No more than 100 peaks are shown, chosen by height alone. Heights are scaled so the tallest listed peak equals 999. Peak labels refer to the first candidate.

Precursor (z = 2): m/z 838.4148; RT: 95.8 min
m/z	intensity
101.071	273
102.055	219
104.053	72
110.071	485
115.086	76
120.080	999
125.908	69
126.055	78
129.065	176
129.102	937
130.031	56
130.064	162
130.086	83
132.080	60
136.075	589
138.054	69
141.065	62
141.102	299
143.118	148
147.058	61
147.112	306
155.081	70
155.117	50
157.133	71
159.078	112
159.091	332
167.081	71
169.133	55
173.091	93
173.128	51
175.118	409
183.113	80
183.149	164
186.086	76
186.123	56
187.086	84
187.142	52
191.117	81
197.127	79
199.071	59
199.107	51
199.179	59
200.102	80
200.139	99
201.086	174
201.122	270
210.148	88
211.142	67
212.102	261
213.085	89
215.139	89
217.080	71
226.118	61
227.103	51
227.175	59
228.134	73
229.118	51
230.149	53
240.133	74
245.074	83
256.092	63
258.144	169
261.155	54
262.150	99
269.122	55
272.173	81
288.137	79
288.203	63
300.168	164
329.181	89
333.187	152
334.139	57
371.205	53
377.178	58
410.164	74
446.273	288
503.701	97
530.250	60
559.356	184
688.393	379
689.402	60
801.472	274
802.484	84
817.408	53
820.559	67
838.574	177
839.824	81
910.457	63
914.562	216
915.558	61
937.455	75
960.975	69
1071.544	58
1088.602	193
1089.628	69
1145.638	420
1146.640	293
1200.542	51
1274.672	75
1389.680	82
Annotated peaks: 1145.638 is y10; 175.118 is y1; 688.393 is y6; 1146.640 is y10 13C; 446.273 is y4; 801.472 is y7; 101.071 is a2; 102.055 is imm(E); 914.562 is y8; 1088.602 is y9; 559.356 is y5; 129.065 is b2; 333.187 is y3; 262.150 is y2; 1389.680 is y12; 186.086 is b3; 1274.672 is y11; 915.558 is y8 13C; 689.402 is y6 13C; 269.122 is b4-18
Candidates:
* GAGTDEGC[Propionamide]LIEILASR	90%
PTMs: propionamide on C8; Molecular formula: C69H118N20O26S; Intensity explained: 28%; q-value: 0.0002; From protein: Annexin A4 (ANXA4, P09525); Residues: 101-116; Taxon: Homo sapiens; Precursor neutral mass: 1674.815 Da; Residues the ladder does not order: G1-A2

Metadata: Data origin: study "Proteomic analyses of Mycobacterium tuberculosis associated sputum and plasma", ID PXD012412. Organisms in this study: Mycobacterium tuberculosis and Homo sapiens. Sample details: extract: FASP tryptic digest. Digest: trypsin. The spectra come from Q Exactive, and fragmentation was by HCD.